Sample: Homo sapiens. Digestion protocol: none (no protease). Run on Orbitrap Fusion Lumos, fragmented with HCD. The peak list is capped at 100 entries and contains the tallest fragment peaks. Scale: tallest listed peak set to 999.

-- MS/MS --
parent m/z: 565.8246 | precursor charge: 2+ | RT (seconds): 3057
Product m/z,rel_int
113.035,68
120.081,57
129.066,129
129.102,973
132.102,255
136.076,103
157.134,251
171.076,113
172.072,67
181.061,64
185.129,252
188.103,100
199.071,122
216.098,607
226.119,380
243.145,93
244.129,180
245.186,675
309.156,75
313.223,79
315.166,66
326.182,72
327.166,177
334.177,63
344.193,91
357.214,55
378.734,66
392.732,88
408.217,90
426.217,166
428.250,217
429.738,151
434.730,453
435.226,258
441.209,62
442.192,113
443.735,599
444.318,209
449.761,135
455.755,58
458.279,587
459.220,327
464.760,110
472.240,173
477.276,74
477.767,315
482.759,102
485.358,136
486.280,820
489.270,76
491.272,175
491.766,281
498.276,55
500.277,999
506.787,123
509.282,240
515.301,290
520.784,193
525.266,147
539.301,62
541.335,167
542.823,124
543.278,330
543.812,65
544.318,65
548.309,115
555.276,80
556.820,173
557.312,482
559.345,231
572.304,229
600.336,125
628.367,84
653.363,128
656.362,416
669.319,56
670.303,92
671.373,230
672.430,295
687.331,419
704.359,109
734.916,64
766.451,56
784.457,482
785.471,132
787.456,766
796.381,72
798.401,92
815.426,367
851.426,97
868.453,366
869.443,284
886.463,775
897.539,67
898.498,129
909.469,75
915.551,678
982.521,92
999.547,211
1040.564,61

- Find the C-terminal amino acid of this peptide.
  L/I = leucine or isoleucine.

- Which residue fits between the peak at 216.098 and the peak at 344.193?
  gap=128.095; residue=lysine (K); residue mass=128.095

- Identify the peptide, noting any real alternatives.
  TNKDLDKALL (prob. 99%)

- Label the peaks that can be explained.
  500.277 b9++, 886.463 b8, 787.456 y7, 915.551 y8, 245.186 y2, 216.098 b2, 443.735 b8++, 458.279 y8++, 557.312 precursor-NH3++, 434.730 b8-H2O++, 687.331 b6, 815.426 b7, 868.453 b8-H2O, 459.220 b4, 672.430 y6, 515.301 y9++, 869.443 b8-NH3, 491.766 b9-NH3++, 435.226 b8-NH3++, 132.102 y1, 185.129 AL internal, 157.134 AL-CO internal, 559.345 y5, 572.304 b5, 428.250 LDKA internal, 999.547 b9, 444.318 y4, 244.129 KD internal, 327.166 b3-NH3, 491.272 b9-H2O++, 472.240 KDLD internal, 556.820 precursor-H2O++, 541.335 y5-H2O, 449.761 y8-NH3++, 506.787 y9-NH3++, 199.071 b2-NH3, 442.192 b4-NH3, 188.103 a2, 243.145 NK internal, 670.303 b6-NH3, 982.521 b9-NH3, 798.401 b7-NH3, 344.193 b3, 408.217 b7++, 555.276 b5-NH3, 313.223 KAL internal, 326.182 b3-H2O, 897.539 y8-H2O, 315.166 DKA internal, 441.209 b4-H2O, 669.319 b6-H2O, 357.214 KDL internal

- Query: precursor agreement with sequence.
  Calculation gives m/z 565.8244, hence an error of +0.3 ppm.

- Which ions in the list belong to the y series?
  y1, y2, y4, y5, y6, y7, y8 and y9.

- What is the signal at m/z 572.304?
  Assignment for m/z 572.304: b5, i.e. the first 5 residues (TNKDL), charge 1+.